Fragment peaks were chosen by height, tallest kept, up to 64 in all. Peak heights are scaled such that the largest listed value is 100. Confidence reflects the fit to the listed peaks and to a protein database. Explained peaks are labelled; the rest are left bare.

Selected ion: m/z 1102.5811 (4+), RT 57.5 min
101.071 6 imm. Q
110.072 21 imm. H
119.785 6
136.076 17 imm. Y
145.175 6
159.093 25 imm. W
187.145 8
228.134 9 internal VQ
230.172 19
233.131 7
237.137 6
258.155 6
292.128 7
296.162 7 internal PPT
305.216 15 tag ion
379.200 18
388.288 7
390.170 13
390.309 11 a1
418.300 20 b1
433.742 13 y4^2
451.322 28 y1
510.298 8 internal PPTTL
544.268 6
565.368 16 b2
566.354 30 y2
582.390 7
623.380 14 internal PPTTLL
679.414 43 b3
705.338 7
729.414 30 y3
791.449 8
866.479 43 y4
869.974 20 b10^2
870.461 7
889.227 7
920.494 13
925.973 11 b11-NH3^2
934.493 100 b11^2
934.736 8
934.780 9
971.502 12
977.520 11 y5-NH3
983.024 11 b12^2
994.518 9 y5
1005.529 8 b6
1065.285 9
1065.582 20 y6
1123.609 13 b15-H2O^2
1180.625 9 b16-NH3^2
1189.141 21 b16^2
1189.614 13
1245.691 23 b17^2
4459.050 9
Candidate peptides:
#1 [+304.2071]-LFNPNDDGK[+304.2071]EEPPTTLLWVQYYLAQHYDK[+304.2071] | 90%
Mods: a TMTpro tag on the N-terminus, a TMTpro tag on K9 and a TMTpro tag on K29
Cleavages seen: 15 of 28
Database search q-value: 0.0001
Order not shown by the fragments: P4-D6, D7-E10, P13-L16, W18-L23

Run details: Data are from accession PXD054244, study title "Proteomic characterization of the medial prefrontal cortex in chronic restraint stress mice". The sample derives from Mus musculus. Experimental condition: material: medial prefrontal cortex. The proteins had been digested by trypsin. These spectra were measured on Orbitrap Fusion Lumos.